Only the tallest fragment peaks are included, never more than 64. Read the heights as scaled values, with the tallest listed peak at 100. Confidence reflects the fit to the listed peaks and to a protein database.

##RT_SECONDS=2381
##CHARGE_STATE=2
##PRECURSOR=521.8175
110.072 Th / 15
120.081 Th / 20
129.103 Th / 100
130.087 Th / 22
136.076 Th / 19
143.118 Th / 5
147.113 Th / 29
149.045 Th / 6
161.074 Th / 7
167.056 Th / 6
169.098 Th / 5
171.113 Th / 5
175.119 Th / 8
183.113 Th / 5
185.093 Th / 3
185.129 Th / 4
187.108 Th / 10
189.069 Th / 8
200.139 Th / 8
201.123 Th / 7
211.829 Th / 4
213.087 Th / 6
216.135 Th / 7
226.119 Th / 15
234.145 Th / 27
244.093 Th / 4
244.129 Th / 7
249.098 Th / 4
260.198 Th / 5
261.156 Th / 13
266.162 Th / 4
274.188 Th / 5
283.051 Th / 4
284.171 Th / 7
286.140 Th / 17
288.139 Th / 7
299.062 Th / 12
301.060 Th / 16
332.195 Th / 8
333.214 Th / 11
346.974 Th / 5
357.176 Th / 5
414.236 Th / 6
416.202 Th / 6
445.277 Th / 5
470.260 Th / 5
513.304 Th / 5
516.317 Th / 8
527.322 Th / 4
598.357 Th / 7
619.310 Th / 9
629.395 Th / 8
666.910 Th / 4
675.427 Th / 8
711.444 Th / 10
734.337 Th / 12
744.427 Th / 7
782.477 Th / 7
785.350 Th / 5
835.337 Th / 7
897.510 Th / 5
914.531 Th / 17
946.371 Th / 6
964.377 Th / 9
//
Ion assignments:
y1+ +K: 147.113
y2+ +N: 261.156
y3+ +A: 332.195
y4+ +L: 445.277
y5+ +A: 516.317
y6+ +I: 629.395
y7+ +D: 744.427
y9+ +GI: 914.531
b4+: 414.236
b5+ +I: 527.322
b6+ +A: 598.357
b7+ +L: 711.444
b8+ +A: 782.477
y1-H2O+: 129.103
y1-NH3+: 130.087
y2-NH3+: 244.129
y9-NH3+: 897.510
b2-NH3+: 169.098
precursor-NH3++: 513.304
internal GID: 286.140
Shortlist:
* KGIDIALANK	high
Modified residues: none
Formula: C46H83N13O14
Theoretical neutral mass: 1041.6182 Da
Precursor mass error: +2.1 ppm
Matched intensity: 45%
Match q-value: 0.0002
Source protein: 1-deoxy-D-xylulose 5-phosphate reductoisomerase (dxr, Q185R8)
Position in protein: 115-124
Organism: Clostridioides difficile
Observed mass: 1041.620 Da

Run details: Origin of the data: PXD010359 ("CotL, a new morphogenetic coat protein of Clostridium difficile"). The sample is from Clostridioides difficile 630. Sample conditions: strain: 630; material: spores; extract: total spore proteins, urea 8 M. Protein cleavage by trypsin. The measurements used Q Exactive HF as the mass spectrometer and HCD for fragmentation.